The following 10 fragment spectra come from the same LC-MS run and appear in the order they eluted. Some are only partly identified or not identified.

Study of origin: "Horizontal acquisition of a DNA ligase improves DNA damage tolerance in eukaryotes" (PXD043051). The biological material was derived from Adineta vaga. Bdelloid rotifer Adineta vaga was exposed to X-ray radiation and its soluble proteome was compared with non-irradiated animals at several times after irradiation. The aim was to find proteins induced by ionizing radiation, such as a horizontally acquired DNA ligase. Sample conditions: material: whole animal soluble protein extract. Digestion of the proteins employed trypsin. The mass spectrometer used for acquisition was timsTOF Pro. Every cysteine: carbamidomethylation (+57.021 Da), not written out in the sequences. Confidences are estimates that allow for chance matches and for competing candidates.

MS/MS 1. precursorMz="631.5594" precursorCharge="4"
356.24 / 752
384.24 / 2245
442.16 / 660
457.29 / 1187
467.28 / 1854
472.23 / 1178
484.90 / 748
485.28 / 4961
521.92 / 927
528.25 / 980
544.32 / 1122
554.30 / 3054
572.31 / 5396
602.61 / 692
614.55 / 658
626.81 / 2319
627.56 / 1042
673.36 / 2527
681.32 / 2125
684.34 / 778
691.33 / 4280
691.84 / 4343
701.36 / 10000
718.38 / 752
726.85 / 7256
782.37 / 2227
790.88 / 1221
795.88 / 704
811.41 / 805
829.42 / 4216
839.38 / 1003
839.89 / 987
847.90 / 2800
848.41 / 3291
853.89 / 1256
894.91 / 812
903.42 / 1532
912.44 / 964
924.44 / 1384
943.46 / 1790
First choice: not identified

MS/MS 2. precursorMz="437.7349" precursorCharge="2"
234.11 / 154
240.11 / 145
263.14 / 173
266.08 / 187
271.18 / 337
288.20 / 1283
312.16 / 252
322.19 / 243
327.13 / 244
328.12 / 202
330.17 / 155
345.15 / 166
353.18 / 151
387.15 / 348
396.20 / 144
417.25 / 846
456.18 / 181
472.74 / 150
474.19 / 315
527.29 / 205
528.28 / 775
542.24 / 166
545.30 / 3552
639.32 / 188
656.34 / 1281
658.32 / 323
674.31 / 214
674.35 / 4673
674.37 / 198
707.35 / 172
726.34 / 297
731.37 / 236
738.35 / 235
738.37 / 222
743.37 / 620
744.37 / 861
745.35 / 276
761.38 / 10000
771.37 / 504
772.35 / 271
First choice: ISEQELR, 75%; LSEQEIR, 15%
I/L variants: identical fragment masses.
Marked peaks, taking the likeliest candidate: [(271.18, "y2-NH3"), (288.20, "y2"), (312.16, "b3-H2O"), (330.17, "b3"), (387.15, "internal-EQE"), (417.25, "y3"), (474.19, "internal-SEQE"), (527.29, "y4-H2O"), (528.28, "y4-NH3"), (545.30, "y4"), (656.34, "y5-H2O"), (674.35, "y5"), (743.37, "y6-H2O"), (761.38, "y6")]

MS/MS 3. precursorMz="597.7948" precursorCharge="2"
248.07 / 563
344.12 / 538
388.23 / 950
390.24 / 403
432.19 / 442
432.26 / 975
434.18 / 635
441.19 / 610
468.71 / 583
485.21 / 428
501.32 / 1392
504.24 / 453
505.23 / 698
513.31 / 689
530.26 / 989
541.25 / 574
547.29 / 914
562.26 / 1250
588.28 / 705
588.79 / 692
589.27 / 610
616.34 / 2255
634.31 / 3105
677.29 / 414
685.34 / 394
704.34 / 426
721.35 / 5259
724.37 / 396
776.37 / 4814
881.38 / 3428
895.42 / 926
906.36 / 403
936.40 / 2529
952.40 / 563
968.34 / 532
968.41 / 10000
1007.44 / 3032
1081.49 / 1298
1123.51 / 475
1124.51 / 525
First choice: LLSCSSDGSIR, 99%
PTMs: only the fixed ones; Bond coverage: 7 of 10; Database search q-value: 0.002
Marked peaks: [(432.19, "y8-H2O++"), (432.26, "y4"), (441.19, "y8++"), (530.26, "y5-NH3"), (541.25, "y10++"), (547.29, "y5"), (588.79, "parent-H2O++"), (634.31, "y6"), (721.35, "y7"), (881.38, "y8"), (968.41, "y9"), (1081.49, "y10")]

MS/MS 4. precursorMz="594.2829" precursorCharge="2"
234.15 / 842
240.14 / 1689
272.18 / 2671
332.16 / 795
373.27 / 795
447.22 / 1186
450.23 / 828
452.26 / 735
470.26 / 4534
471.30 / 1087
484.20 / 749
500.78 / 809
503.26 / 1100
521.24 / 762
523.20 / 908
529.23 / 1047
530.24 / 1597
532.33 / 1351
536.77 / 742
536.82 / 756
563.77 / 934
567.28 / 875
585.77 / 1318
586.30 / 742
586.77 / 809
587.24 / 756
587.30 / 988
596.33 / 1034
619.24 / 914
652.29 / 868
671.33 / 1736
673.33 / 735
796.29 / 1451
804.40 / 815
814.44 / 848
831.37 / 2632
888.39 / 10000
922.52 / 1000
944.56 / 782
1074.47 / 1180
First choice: LWGCSNPPEK, 95%
PTMs: only the fixed ones; Bond coverage: 5 of 9; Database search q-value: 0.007
Marked peaks: [(272.18, "a2"), (470.26, "y4"), (529.23, "y9-NH3++"), (567.28, "y5-NH3"), (585.77, "parent-NH3++"), (671.33, "y6"), (831.37, "y7"), (888.39, "y8"), (1074.47, "y9")]

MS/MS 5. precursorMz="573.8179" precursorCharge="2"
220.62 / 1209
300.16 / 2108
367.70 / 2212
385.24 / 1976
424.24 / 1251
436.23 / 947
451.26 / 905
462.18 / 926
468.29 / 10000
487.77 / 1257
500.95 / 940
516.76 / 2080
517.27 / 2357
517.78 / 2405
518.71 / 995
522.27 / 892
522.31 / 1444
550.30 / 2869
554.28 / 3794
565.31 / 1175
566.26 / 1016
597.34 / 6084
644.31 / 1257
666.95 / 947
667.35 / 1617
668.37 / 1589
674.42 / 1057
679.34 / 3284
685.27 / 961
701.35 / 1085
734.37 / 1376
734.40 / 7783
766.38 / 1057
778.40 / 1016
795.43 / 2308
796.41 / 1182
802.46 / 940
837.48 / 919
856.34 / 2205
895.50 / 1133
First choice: LADIHEPPVR, 90%
PTMs: none; Bond coverage: 5 of 9; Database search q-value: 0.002
Marked peaks: [(300.16, "b3"), (367.70, "y6++"), (424.24, "y7++"), (451.26, "y4-NH3"), (468.29, "y4"), (517.27, "y9++"), (517.78, "y9++ 13C"), (522.31, "a5"), (550.30, "b5"), (565.31, "parent-NH3++"), (597.34, "y5"), (679.34, "b6"), (734.40, "y6")]

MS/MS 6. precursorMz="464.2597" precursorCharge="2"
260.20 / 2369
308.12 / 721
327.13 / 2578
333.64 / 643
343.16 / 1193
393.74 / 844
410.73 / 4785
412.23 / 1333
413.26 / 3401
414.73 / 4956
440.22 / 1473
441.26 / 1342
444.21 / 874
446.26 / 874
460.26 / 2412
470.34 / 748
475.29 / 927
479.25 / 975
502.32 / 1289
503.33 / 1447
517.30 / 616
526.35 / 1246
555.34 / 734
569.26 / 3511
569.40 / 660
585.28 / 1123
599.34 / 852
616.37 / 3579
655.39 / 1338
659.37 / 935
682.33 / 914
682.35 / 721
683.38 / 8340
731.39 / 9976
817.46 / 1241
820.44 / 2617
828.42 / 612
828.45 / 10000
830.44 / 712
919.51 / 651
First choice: unassigned

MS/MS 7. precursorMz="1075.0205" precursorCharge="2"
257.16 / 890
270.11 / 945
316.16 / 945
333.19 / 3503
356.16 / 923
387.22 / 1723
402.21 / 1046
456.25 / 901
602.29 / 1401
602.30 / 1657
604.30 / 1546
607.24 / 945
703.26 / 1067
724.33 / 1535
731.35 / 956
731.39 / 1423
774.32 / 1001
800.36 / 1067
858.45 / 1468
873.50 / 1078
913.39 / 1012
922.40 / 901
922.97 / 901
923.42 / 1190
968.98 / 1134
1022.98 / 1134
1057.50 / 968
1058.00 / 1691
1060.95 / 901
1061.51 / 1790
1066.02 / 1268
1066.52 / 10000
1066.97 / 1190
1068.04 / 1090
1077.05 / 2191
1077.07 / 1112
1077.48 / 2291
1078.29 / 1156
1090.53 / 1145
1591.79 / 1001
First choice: unknown

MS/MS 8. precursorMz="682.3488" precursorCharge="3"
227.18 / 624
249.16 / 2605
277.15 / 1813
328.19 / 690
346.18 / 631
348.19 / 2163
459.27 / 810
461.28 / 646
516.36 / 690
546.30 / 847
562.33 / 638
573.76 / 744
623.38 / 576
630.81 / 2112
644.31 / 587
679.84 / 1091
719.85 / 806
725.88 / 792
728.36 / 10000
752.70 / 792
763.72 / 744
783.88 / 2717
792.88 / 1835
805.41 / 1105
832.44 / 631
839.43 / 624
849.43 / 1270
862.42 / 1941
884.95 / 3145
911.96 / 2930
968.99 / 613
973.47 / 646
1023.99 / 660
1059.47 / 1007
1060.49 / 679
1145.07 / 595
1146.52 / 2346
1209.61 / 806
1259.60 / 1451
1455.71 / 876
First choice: none found

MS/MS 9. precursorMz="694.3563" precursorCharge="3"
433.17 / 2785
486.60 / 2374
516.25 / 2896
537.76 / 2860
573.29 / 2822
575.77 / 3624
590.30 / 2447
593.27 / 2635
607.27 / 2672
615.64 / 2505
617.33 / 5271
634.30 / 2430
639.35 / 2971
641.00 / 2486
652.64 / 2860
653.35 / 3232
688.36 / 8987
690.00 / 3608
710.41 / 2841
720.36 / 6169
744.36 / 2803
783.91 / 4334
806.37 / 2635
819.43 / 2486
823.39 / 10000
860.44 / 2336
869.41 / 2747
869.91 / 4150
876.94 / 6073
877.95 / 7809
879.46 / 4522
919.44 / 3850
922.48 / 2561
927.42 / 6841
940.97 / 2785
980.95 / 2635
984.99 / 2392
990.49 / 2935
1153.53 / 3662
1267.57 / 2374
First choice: LSQGEYVAPEKIEDIYAR, 85%
PTMs: none; Bond coverage: 5 of 17; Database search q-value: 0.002
Marked peaks: [(617.33, "y10++"), (688.36, "parent-H2O+++"), (783.91, "y13++"), (876.94, "y15++"), (879.46, "y7"), (940.97, "y16++")]

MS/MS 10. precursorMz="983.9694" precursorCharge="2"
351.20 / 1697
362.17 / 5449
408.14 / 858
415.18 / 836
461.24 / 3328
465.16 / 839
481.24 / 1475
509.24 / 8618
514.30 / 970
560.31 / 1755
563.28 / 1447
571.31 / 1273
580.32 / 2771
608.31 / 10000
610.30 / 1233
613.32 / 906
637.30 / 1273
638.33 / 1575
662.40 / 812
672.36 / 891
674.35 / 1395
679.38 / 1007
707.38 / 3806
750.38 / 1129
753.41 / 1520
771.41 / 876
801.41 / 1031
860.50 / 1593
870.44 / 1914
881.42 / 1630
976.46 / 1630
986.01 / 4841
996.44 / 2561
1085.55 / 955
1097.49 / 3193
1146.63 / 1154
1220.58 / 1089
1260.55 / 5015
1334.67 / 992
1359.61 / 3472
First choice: no peptide assigned